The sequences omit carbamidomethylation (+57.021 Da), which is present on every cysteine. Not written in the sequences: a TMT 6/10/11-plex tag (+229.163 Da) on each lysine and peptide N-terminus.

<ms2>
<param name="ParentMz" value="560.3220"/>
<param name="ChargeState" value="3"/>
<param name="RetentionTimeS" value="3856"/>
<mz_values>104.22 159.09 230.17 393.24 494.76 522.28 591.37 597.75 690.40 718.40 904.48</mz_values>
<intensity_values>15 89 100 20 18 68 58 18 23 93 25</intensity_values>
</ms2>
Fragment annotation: y4 = 591.37, b1 +Y = 393.24, b2 +E = 522.28, b4 +PV = 718.40, b5 +W = 904.48, a4 = 690.40, W immonium = 159.09, whole tag = 230.17
Shortlist:
1. YEPVWAIGTGK: 99%
Modifications: only the fixed ones | Monoisotopic mass: 1677.9496 Da | Precursor error: -3.2 ppm | Explained intensity: 90% | Measured neutral mass: 1677.944 Da

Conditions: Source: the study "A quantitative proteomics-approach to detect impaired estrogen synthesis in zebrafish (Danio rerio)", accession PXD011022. Sample species: Danio rerio. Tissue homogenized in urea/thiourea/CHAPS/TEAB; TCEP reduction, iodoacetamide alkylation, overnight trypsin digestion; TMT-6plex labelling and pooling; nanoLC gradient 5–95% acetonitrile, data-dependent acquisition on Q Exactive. Experimental condition: material: liver; time: 21 days exposure. Cleaved with trypsin. Which instrument? Q Exactive.